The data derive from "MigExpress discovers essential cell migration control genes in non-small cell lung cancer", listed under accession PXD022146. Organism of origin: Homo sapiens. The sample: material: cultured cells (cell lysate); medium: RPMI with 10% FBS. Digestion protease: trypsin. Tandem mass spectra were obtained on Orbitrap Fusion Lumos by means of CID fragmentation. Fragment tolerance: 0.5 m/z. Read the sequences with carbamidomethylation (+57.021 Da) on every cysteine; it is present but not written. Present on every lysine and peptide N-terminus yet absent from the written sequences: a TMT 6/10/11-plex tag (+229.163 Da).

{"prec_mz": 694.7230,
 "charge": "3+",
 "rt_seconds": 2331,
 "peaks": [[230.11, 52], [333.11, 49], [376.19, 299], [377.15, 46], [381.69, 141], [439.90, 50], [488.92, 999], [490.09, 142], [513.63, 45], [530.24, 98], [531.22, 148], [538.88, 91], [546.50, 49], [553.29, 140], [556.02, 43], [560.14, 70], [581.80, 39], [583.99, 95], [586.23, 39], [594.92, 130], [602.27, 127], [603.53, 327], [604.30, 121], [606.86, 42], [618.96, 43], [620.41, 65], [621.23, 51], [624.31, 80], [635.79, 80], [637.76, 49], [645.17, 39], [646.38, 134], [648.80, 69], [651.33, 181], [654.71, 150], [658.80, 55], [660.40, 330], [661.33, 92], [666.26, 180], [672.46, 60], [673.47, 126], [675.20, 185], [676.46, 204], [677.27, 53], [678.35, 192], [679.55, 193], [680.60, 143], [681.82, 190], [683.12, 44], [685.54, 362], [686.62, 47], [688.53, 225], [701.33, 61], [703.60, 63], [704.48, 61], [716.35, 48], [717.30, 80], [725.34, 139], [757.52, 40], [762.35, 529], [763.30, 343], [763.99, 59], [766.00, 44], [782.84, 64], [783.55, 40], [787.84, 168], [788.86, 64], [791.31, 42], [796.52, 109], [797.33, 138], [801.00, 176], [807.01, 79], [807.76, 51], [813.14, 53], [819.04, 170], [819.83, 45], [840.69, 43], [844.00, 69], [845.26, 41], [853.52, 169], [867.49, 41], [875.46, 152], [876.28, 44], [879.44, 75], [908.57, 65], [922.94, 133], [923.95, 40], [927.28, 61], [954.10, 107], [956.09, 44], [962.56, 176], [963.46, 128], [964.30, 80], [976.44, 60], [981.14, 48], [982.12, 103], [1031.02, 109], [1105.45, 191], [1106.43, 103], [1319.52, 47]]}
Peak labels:
| m/z | ion |
|---|---|
| 376.19 | y1 |
| 651.33 | b9-H2O++ or y9-H2O++ |
| 660.40 | y9++ or b9++ |
| 676.46 | b3 |
| 677.27 | b3 iso1 |
| 787.84 | y11-H2O++ |
| 797.33 | y11++ |
| 853.52 | y12++ |
Sequence: FLWSLPACDHLHK
Confidence: 60%
Could also be: FNRDVDETISWIK picked at isotope +1 (prob. 20%)
More than one sequence is compatible with the scan.